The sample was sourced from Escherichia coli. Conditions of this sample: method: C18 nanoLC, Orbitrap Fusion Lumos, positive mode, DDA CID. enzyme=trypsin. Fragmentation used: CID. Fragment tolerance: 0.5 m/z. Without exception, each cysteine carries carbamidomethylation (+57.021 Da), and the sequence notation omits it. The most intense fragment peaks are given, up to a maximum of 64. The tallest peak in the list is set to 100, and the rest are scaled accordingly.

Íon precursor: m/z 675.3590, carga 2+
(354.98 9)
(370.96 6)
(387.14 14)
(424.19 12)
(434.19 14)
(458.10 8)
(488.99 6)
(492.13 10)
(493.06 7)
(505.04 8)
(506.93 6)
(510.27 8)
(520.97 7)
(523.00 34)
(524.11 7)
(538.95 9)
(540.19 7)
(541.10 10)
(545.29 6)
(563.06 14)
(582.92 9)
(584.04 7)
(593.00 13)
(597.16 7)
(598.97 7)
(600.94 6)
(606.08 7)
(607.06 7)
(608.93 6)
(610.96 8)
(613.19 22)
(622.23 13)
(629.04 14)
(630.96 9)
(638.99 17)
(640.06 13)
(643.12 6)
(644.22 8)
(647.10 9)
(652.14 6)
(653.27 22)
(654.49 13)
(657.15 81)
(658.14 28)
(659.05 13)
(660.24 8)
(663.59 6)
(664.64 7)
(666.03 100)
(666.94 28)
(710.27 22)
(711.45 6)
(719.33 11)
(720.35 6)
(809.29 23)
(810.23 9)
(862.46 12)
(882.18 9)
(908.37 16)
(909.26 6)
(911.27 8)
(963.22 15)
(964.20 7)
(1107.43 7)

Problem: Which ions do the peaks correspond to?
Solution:
424.19 b4-18
434.19 y3
523.00 b5-18
541.10 b5
563.06 y4
610.96 y10^2+
622.23 b6-18
666.03 precursor-18^2+
710.27 y5
711.45 y5 isotope
809.29 y6
810.23 y6 isotope
908.37 y7
909.26 y7 isotope
1107.43 y9

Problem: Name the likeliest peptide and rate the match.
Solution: EIAQVVFETWK, probability 99%

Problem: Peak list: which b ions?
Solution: b5.

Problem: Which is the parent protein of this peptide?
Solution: RecBCD enzyme subunit RecB (recB, P08394), residues 178 to 188.

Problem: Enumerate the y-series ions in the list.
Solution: y3, y4, y5, y6, y7, y9 and y10.